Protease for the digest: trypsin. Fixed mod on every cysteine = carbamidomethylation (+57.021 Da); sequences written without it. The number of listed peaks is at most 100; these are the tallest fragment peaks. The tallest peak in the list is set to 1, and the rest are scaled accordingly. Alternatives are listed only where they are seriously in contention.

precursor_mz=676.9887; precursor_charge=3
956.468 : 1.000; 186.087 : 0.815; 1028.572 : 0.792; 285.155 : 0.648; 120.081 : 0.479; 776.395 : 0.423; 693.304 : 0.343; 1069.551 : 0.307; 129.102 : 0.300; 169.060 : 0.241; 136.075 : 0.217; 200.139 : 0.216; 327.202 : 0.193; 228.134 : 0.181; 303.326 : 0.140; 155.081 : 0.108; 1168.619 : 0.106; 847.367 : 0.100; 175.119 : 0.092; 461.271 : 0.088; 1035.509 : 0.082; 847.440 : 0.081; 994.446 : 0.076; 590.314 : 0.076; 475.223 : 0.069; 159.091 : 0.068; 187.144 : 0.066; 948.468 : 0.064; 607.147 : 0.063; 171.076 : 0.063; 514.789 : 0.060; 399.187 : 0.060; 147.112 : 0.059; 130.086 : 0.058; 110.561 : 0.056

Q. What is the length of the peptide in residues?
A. 18 amino acid residues.

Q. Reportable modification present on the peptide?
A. Yes; oxidation on M2 and oxidation on M3.

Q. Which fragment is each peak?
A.
120.081  Imm-F
129.102  y1-H2O
130.086  y1-NH3
147.112  y1
159.091  Imm-W
461.271  y4
590.314  y5
693.304  b6
776.395  y6
948.468  y8
994.446  b9
1035.509  y9

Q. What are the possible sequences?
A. KM(+15.99)M(+15.99)AQAPGFSTAWENSLK
Reliability: high

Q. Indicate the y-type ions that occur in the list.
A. y1, y4, y5, y6, y8 and y9.

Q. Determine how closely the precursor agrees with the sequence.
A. The calculated m/z is 676.9888, so the error is -0.1 ppm.